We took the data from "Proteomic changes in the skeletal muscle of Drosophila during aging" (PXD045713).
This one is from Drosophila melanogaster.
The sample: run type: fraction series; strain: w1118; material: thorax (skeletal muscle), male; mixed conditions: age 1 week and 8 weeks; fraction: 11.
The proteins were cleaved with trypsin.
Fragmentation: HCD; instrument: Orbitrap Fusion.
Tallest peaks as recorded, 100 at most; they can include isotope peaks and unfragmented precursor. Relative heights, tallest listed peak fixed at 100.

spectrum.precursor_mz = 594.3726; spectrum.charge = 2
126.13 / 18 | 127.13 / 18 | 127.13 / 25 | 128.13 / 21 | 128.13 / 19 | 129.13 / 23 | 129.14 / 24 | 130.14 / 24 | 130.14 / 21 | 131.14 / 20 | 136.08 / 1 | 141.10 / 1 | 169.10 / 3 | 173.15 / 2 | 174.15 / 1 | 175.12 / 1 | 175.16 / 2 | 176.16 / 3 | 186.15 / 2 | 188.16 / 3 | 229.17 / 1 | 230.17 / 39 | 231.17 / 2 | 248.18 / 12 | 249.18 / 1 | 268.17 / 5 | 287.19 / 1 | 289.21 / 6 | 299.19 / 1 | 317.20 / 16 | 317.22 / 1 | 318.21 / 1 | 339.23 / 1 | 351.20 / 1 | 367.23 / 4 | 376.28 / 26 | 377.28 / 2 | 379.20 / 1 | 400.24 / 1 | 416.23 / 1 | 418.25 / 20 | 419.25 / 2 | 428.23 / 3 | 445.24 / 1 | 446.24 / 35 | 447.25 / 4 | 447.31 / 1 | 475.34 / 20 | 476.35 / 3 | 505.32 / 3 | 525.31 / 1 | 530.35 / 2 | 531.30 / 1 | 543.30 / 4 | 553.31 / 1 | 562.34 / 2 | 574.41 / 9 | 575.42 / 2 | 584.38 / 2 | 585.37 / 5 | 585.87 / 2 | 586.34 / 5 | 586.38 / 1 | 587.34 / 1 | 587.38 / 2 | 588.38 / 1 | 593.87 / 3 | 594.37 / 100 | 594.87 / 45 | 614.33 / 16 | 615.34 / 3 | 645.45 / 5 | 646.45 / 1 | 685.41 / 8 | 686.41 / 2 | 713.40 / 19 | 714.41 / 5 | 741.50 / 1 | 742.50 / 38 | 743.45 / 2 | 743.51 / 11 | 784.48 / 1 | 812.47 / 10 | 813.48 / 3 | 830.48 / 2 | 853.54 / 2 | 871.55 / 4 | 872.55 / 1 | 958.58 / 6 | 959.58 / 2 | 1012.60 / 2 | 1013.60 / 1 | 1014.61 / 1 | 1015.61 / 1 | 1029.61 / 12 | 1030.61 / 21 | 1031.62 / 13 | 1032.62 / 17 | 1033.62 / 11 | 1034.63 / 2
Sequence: [+229.1629]-SEPAVVK[+229.1629]
Assignment confidence: 0.99
Mods: a TMT 6/10/11-plex tag on the N-terminus and a TMT 6/10/11-plex tag on K7
Theoretical neutral mass: 1186.7327 Da
Intensity explained: 82%
Cleavages seen: 6 of 6
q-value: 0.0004
Measured neutral mass: 1186.731 Da
Residues whose order the peaks leave open: none
Ions assigned: reporter 126.13, reporter 127.13, reporter 127.13, reporter 128.13, reporter 128.13, reporter 129.13, reporter 129.14, reporter 130.14, reporter 130.14, reporter 131.14, internal PA-CO 141.10, internal PA 169.10, cleaved tag 230.17, cleaved tag M+1 231.17, internal PAV 268.17, a1 289.21, b1 317.20, b1 M+1 318.21, y1 376.28, y1 M+1 377.28, a2 418.25, a2 M+1 419.25, b2-H2O 428.23, b2 446.24, b2 M+1 447.25, y2 475.34, y2 M+1 476.35, b3 543.30, y3 574.41, y3 M+1 575.42, prec-H2O^2 585.37, prec-H2O^2 M+1 585.87, a4 586.34, a4 M+1 587.34, prec^2 594.37, prec^2 M+1 594.87, b4 614.33, b4 M+1 615.34, y4 645.45, y4 M+1 646.45, a5 685.41, a5 M+1 686.41, b5 713.40, b5 M+1 714.41, y5 742.50, y5 M+1 743.51, a6 784.48, b6 812.47, b6 M+1 813.48, y6-H2O 853.54, y6 871.55, y6 M+1 872.55